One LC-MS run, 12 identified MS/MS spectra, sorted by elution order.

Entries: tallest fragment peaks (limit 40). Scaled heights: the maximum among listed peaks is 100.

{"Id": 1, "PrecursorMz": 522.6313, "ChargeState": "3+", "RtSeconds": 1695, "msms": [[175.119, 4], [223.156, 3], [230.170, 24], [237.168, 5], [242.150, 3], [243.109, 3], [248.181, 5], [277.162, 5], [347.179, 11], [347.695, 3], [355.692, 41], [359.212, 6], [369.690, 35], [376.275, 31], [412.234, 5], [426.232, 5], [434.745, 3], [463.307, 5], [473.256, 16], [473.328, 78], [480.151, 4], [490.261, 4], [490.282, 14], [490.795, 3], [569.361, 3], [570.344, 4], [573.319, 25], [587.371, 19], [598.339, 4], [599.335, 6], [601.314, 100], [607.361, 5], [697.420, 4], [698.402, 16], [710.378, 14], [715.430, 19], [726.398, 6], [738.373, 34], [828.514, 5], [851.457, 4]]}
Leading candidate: (+229.16)-ENQHIQNPK(+229.16), confident
Theoretical neutral mass: 1564.8727 Da; Bonds covered: 8 of 8; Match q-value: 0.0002; Species: Drosophila melanogaster; Residues whose order the peaks leave open: none
Labelled peaks:
mz,ion
376.275,y1
473.328,y2
237.168,y2^2
587.371,y3
715.430,y4
828.514,y5
359.212,b1
473.256,b2
601.314,b3
738.373,b4
369.690,b4^2
851.457,b5
426.232,b5^2
490.261,b6^2
569.361,y3-H2O
570.344,y3-NH3
697.420,y4-H2O
698.402,y4-NH3
573.319,a3
710.378,a4
242.150,int IQ
243.109,int NQ
230.170,intact tag

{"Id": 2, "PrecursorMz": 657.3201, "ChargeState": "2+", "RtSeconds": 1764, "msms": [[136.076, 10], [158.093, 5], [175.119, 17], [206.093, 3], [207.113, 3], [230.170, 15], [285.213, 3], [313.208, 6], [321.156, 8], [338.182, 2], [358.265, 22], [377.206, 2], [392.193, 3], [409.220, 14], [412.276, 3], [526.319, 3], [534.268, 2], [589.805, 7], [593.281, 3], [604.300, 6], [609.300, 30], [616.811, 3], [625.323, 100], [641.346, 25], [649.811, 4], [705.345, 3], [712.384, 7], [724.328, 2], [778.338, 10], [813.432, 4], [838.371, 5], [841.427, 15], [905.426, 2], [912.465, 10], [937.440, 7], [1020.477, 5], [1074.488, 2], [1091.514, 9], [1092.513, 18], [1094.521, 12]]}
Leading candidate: (+229.16)-M(+15.99)VNDAEAYR, confident
Theoretical neutral mass: 1312.6284 Da; Bonds covered: 7 of 8; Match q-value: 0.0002; Residues whose order the peaks leave open: A5-E6
Labelled peaks:
mz,ion
175.119,y1
338.182,y2
409.220,y3
609.300,y5
724.328,y6
838.371,y7
937.440,y8
377.206,b1
705.345,b4
905.426,b6
158.093,y1-NH3
321.156,y2-NH3
392.193,y3-NH3
412.276,b2-CH4SO
526.319,b3-CH4SO
641.346,b4-CH4SO
712.384,b5-CH4SO
841.427,b6-CH4SO
912.465,b7-CH4SO
625.323,parent-CH4SO^2
136.076,immonium Y
230.170,intact tag

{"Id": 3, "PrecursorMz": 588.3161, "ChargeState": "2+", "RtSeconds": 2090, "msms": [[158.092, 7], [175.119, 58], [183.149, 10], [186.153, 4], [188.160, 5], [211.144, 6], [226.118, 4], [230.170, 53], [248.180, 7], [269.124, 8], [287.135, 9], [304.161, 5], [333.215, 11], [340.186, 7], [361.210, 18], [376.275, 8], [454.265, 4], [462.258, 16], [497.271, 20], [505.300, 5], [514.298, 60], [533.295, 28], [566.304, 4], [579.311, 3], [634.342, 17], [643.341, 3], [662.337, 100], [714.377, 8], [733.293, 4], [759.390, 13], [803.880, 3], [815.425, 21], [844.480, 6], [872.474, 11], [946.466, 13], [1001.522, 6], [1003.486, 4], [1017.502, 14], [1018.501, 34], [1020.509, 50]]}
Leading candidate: (+229.16)-MTAEPIER, confident
Theoretical neutral mass: 1174.6219 Da; Bonds covered: 7 of 7; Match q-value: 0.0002; Species: Drosophila melanogaster; Residues whose order the peaks leave open: none
Labelled peaks:
mz,ion
175.119,y1
304.161,y2
514.298,y4
643.341,y5
714.377,y6
815.425,y7
361.210,b1
462.258,b2
533.295,b3
662.337,b4
759.390,b5
872.474,b6
1001.522,b7
158.092,y1-NH3
287.135,y2-NH3
497.271,y4-NH3
333.215,a1
505.300,a3
634.342,a4
844.480,a6
579.311,parent-H2O^2
183.149,int PI-CO
211.144,int PI
340.186,int EPI
230.170,intact tag

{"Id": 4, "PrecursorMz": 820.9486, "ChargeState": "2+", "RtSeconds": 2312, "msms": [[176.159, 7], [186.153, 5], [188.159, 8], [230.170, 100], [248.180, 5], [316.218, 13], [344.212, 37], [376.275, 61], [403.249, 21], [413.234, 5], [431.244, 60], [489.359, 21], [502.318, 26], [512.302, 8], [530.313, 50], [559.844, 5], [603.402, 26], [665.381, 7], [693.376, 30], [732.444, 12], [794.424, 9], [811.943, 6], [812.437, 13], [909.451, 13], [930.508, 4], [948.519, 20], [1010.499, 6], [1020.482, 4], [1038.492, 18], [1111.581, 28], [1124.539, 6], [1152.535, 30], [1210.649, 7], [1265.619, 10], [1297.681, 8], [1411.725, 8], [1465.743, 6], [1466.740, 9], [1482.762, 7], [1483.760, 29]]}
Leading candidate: (+229.16)-NSVYESENIK(+229.16), confident
Theoretical neutral mass: 1639.8823 Da; Bonds covered: 8 of 9; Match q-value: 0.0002; Species: Drosophila melanogaster; Residues whose order the peaks leave open: E5-S6
Labelled peaks:
mz,ion
376.275,y1
489.359,y2
603.402,y3
732.444,y4
948.519,y6
1111.581,y7
1210.649,y8
1297.681,y9
344.212,b1
431.244,b2
530.313,b3
693.376,b4
909.451,b6
1038.492,b7
1152.535,b8
1265.619,b9
930.508,y6-H2O
413.234,b2-H2O
512.302,b3-H2O
1020.482,b7-H2O
316.218,a1
403.249,a2
502.318,a3
665.381,a4
1010.499,a7
1124.539,a8
811.943,parent-H2O^2
812.437,parent-NH3^2
230.170,intact tag

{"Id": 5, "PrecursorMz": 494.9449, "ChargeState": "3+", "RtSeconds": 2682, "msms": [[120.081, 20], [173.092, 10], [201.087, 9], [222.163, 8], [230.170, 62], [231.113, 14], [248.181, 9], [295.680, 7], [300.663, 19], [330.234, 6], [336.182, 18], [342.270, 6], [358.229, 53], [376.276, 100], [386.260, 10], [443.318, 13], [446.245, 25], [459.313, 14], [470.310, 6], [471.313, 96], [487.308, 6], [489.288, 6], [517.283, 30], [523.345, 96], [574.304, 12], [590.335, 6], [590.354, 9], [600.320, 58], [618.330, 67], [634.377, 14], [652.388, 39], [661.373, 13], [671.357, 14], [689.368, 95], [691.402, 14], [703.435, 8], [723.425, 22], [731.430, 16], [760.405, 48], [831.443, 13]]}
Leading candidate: (+229.16)-SEATAAAEFK(+229.16), confident
Theoretical neutral mass: 1481.8132 Da; Bonds covered: 8 of 9; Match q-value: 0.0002; Residues whose order the peaks leave open: S1-E2
Labelled peaks:
mz,ion
376.276,y1
523.345,y2
652.388,y3
723.425,y4
446.245,b2
517.283,b3
618.330,b4
689.368,b5
760.405,b6
831.443,b7
634.377,y3-H2O
600.320,b4-H2O
671.357,b5-H2O
489.288,a3
590.335,a4
661.373,a5
173.092,int AT
201.087,int EA
120.081,immonium F
230.170,intact tag

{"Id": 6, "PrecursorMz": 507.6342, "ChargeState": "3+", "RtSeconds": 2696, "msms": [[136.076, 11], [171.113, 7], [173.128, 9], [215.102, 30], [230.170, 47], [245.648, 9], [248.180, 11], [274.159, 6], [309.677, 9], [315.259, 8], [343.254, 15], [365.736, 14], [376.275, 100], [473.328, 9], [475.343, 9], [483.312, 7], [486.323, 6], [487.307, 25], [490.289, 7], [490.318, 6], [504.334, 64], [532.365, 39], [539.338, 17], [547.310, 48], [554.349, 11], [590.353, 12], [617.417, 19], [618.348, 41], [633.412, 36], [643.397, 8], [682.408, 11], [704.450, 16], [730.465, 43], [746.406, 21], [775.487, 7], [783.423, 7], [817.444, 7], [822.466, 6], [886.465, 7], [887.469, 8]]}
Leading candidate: (+229.16)-IM(+15.99)GAQASLQK(+229.16), confident
Theoretical neutral mass: 1519.8798 Da; Bonds covered: 9 of 9; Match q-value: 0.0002; Species: Drosophila melanogaster; Residues whose order the peaks leave open: none
Labelled peaks:
mz,ion
376.275,y1
504.334,y2
617.417,y3
704.450,y4
775.487,y5
343.254,b1
490.289,b2
547.310,b3
618.348,b4
746.406,b5
817.444,b6
486.323,y2-H2O
487.307,y2-NH3
483.312,b3-CH4SO
554.349,b4-CH4SO
682.408,b5-CH4SO
886.465,b7-H2O
315.259,a1
590.353,a4
230.170,intact tag
887.469,b7-H2O M+1

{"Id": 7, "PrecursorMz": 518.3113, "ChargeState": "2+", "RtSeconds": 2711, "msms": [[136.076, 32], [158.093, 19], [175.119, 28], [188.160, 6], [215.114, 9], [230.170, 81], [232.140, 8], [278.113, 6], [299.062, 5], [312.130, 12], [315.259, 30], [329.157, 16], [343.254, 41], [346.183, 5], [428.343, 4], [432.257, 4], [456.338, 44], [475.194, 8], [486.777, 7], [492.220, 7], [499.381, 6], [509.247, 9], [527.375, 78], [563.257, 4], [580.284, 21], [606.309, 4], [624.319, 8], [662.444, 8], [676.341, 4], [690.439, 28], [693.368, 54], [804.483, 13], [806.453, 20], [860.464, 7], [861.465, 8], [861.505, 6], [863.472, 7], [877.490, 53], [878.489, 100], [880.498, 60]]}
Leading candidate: (+229.16)-ILAYNGR, confident
Theoretical neutral mass: 1034.6076 Da; Bonds covered: 6 of 6; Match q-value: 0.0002; Residues whose order the peaks leave open: none
Labelled peaks:
mz,ion
175.119,y1
232.140,y2
346.183,y3
509.247,y4
580.284,y5
693.368,y6
343.254,b1
456.338,b2
527.375,b3
690.439,b4
804.483,b5
861.505,b6
158.093,y1-NH3
215.114,y2-NH3
329.157,y3-NH3
492.220,y4-NH3
563.257,y5-NH3
676.341,y6-NH3
315.259,a1
428.343,a2
499.381,a3
662.444,a4
278.113,int YN
136.076,immonium Y
230.170,intact tag

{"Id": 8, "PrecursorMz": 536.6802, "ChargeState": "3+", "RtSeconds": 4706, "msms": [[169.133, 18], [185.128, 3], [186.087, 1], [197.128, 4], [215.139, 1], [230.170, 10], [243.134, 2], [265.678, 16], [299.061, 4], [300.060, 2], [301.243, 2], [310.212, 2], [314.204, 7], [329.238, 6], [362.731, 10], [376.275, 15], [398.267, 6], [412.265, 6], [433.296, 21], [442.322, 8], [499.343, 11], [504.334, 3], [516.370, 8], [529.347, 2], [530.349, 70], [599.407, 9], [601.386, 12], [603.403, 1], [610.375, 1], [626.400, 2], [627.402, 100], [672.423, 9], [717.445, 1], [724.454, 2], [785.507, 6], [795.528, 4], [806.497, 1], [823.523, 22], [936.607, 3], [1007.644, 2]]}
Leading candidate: (+229.16)-VIGQPVLAAPGK(+229.16), confident
Theoretical neutral mass: 1607.0176 Da; Bonds covered: 11 of 11; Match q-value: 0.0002; Residues whose order the peaks leave open: none
Labelled peaks:
mz,ion
376.275,y1
433.296,y2
530.349,y3
265.678,y3^2
601.386,y4
672.423,y5
785.507,y6
329.238,b1
442.322,b2
499.343,b3
627.402,b4
724.454,b5
823.523,b6
936.607,b7
1007.644,b8
610.375,b4-NH3
806.497,b6-NH3
301.243,a1
599.407,a4
795.528,a6
169.133,int PV-CO
185.128,int LA
186.087,int GQ
197.128,int PV
310.212,int PVL
230.170,intact tag

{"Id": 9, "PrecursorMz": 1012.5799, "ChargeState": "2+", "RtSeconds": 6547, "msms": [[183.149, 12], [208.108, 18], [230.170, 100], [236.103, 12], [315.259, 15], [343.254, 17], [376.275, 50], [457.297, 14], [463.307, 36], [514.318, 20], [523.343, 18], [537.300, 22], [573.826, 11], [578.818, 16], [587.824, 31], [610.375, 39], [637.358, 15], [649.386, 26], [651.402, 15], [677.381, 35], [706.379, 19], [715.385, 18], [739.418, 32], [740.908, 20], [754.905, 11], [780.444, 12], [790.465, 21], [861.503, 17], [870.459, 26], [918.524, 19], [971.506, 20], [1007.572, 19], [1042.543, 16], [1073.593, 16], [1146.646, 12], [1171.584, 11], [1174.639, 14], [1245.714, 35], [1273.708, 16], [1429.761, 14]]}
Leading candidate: (+229.16)-LNGYLAGVGGIEQFK(+229.16), confident
Theoretical neutral mass: 2023.1508 Da; Bonds covered: 12 of 14; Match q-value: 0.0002; Residues whose order the peaks leave open: G9-I11
Labelled peaks:
mz,ion
376.275,y1
523.343,y2
651.402,y3
780.444,y4
1007.572,y7
343.254,b1
457.297,b2
514.318,b3
677.381,b4
790.465,b5
861.503,b6
918.524,b7
573.826,y9-NH3^2
315.259,a1
649.386,a4
230.170,intact tag

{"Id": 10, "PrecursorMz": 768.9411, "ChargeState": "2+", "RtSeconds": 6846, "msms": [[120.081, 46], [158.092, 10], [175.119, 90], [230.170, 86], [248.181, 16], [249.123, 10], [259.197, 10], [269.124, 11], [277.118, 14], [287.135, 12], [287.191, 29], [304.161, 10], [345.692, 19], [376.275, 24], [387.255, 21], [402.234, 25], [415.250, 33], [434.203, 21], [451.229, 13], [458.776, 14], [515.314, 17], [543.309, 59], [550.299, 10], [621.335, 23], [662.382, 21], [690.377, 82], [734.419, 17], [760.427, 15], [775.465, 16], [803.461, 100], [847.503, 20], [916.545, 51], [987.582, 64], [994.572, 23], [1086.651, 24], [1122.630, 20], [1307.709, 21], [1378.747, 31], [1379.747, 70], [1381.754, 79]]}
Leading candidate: (+229.16)-GQQFLIAVFER, confident
Theoretical neutral mass: 1535.8663 Da; Bonds covered: 10 of 10; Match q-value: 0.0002; Residues whose order the peaks leave open: none
Labelled peaks:
mz,ion
175.119,y1
304.161,y2
451.229,y3
550.299,y4
621.335,y5
734.419,y6
847.503,y7
994.572,y8
1122.630,y9
287.191,b1
415.250,b2
543.309,b3
690.377,b4
803.461,b5
916.545,b6
987.582,b7
1086.651,b8
158.092,y1-NH3
287.135,y2-NH3
434.203,y3-NH3
259.197,a1
387.255,a2
515.314,a3
662.382,a4
775.465,a5
760.427,parent-NH3^2
249.123,int FE-CO
277.118,int FE
120.081,immonium F
230.170,intact tag

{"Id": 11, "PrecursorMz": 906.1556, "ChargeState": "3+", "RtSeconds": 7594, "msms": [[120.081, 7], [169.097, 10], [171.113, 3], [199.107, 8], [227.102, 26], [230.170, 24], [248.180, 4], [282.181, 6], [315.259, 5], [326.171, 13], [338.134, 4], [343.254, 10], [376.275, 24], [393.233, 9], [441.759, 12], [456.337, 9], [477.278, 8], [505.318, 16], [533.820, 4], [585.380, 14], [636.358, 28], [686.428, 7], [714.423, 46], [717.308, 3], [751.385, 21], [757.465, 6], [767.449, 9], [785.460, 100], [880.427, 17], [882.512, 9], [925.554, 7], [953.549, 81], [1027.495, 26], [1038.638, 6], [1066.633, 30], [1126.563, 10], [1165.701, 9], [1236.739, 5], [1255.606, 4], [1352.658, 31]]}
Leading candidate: (+229.16)-IIEEAPAIVAQPEVFEDMEK(+229.16), confident
Theoretical neutral mass: 2715.4447 Da; Bonds covered: 19 of 19; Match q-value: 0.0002; Residues whose order the peaks leave open: none
Labelled peaks:
mz,ion
376.275,y1
505.318,y2
636.358,y3
751.385,y4
880.427,y5
1027.495,y6
1126.563,y7
1255.606,y8
1352.658,y9
343.254,b1
456.337,b2
585.380,b3
714.423,b4
785.460,b5
882.512,b6
953.549,b7
1066.633,b8
1165.701,b9
1236.739,b10
767.449,b5-H2O
315.259,a1
686.428,a4
757.465,a5
925.554,a7
1038.638,a8
169.097,int AP
171.113,int VA
199.107,int PE-CO
227.102,int PE
282.181,int PAI
326.171,int PEV
717.308,int PEVFED
120.081,immonium F
230.170,intact tag

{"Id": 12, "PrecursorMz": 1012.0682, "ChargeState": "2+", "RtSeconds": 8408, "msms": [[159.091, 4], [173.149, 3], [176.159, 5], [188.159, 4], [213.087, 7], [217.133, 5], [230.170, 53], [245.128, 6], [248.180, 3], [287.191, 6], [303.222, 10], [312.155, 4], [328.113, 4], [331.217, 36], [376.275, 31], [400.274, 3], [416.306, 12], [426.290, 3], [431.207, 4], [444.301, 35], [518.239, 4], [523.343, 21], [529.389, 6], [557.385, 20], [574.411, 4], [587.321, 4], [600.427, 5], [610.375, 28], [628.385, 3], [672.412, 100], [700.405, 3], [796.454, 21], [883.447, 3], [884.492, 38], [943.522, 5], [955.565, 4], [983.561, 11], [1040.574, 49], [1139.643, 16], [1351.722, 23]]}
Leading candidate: (+229.16)-TILDPDVPFWSFK(+229.16), confident
Theoretical neutral mass: 2022.1232 Da; Bonds covered: 11 of 12; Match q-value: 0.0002; Residues whose order the peaks leave open: P5-D6
Labelled peaks:
mz,ion
376.275,y1
523.343,y2
610.375,y3
796.454,y4
943.522,y5
1040.574,y6
1139.643,y7
1351.722,y9
331.217,b1
444.301,b2
557.385,b3
672.412,b4
884.492,b6
983.561,b7
426.290,b2-H2O
303.222,a1
416.306,a2
529.389,a3
955.565,a7
213.087,int DP
217.133,int PF-CO
245.128,int PF
312.155,int PDV
328.113,int DPD
431.207,int PFW
518.239,int PFWS
159.091,immonium W
230.170,intact tag

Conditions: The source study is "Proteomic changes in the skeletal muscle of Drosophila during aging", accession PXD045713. Source species: Drosophila melanogaster. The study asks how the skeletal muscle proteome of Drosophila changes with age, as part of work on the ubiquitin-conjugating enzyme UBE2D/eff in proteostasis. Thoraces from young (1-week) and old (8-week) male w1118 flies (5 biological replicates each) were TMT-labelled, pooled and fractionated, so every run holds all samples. Recorded for this sample: run type: fraction series; strain: w1118; material: thorax (skeletal muscle), male; mixed conditions: age 1 week and 8 weeks; fraction: 8. The enzyme used for digestion was trypsin. MS/MS on Orbitrap Fusion, fragmentation by HCD.